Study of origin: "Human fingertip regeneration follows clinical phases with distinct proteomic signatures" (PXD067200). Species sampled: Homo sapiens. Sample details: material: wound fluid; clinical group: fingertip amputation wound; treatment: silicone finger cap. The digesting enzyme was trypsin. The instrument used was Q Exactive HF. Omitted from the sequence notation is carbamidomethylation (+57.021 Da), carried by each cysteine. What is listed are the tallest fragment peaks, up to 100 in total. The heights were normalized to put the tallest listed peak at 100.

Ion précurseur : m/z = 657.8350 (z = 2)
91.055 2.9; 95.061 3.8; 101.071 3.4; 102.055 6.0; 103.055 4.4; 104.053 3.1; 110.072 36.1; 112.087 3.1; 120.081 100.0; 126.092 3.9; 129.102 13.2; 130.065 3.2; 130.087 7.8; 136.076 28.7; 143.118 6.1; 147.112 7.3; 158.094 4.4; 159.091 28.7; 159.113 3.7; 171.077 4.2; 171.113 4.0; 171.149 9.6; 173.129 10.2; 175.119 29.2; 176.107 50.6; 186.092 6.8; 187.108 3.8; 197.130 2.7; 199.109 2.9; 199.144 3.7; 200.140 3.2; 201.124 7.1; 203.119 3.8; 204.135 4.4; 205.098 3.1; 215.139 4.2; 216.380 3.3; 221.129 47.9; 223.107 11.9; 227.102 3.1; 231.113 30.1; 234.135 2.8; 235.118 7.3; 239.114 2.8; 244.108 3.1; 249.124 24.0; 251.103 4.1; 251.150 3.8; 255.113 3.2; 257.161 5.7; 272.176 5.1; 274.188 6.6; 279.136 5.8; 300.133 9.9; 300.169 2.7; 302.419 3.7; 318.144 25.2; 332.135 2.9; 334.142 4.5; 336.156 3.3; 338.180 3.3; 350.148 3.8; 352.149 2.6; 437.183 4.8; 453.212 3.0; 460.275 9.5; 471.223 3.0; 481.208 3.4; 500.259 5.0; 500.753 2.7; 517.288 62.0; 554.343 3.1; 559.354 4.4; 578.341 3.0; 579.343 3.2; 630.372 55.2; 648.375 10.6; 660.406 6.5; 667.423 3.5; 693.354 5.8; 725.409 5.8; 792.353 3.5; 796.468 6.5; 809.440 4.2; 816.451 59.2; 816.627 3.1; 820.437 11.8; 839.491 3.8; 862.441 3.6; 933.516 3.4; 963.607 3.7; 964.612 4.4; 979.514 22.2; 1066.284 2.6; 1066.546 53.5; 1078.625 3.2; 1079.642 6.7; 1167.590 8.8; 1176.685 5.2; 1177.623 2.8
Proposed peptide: FTSYWIGWVR - very high
Modified residues: none
Chemical formula: C66H87N15O14
Monoisotopic mass: 1313.6557 Da
Error: -0.2 ppm
Matched intensity: 62%
Backbone bonds with an ion: 8 of 9
From protein: Immunoglobulin heavy variable 5-51 (IGHV5-51, A0A0C4DH38)
Residues: 48-57
Measured neutral mass: 1313.655 Da
Peptide ends: one end was not made by the enzyme
Residues the ladder does not order: G7-W8
Peak labels:
112.087,Imm-R-NH3
120.081,Imm-F
136.076,Imm-Y
143.118,internal IG-CO
158.094,y1-NH3
159.091,Imm-W
171.113,internal IG
175.119,y1
221.129,a2
223.107,internal SY-CO
231.113,b2-H2O
244.108,internal GW
249.124,b2
251.103,internal SY
257.161,y2-NH3
272.176,internal WI-CO
274.188,y2
300.169,internal WI
318.144,b3-H2O
334.142,internal TSY-H2O
336.156,b3
350.148,internal YW
352.149,internal TSY
437.183,internal SYW
481.208,b4-H2O
500.259,y4-NH3
517.288,y4
630.372,y5
816.451,y6
979.514,y7
1066.546,y8
1167.590,y9